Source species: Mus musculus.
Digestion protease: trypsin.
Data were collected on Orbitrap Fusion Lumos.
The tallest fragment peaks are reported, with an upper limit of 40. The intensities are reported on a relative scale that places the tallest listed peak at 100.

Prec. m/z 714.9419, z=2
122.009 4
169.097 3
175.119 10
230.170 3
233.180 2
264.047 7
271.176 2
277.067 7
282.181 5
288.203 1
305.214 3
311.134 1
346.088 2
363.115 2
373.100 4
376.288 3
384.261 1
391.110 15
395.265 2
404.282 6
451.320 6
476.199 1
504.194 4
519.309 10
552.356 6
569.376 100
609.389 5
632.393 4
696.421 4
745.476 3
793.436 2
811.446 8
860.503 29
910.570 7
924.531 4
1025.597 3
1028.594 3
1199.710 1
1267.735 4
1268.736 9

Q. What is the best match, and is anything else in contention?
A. [TMTpro]-VDILDPALLR
Confidence in the match: 0.99

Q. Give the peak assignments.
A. 169.10 internal-PA | 175.12 y1 | 271.18 y2-NH3 | 282.18 internal-PAL | 288.20 y2 | 305.21 tag ion | 376.29 a1 | 384.26 y3-NH3 | 395.27 internal-PALL | 404.28 b1 | 519.31 b2 | 569.38 y5 | 632.39 b3 | 745.48 b4 | 860.50 b5 | 910.57 y8 | 1025.60 y9 | 1028.59 b7

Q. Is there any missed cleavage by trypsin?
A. No, none.

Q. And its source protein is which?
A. 26S proteasome regulatory subunit 6A (Psmc3, O88685), residues 338 to 347.

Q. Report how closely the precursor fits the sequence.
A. That is an error of +1.4 ppm, since the calculated m/z is 714.9409.